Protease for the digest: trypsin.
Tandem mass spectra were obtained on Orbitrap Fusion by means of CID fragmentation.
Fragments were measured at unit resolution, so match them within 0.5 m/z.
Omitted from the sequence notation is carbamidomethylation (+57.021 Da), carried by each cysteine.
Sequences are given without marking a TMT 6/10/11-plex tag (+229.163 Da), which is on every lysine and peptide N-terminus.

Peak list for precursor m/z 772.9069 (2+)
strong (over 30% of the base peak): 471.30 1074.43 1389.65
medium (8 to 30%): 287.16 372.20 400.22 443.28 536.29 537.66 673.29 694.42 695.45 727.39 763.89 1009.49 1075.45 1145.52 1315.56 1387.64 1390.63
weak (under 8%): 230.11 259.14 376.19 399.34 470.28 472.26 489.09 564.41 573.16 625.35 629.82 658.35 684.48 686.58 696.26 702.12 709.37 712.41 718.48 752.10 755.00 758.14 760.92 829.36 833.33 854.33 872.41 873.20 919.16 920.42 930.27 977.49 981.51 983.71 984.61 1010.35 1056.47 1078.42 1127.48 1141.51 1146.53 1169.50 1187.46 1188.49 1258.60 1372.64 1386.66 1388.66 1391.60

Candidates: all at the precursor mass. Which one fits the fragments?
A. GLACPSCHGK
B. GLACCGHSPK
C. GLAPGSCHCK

(C)
b and y ions matched to peaks: 11 for A, 12 for B and 21 for C.

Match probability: 99%
Peak annotations: [(259.14, "a1"), (287.16, "b1"), (372.20, "a2"), (376.19, "y1"), (400.22, "b2"), (443.28, "a3"), (471.30, "b3"), (472.26, "b3 M+1"), (536.29, "y2"), (537.66, "y7^2+"), (573.16, "y8^2+"), (625.35, "b5"), (673.29, "y3"), (694.42, "b6-H2O"), (712.41, "b6"), (763.89, "precursor-H2O^2+"), (833.33, "y4"), (872.41, "b7"), (920.42, "y5"), (977.49, "y6"), (981.51, "a8"), (1009.49, "b8"), (1010.35, "b8 M+1"), (1074.43, "y7"), (1075.45, "y7 M+1"), (1141.51, "a9"), (1145.52, "y8"), (1146.53, "y8 M+1"), (1169.50, "b9"), (1258.60, "y9")]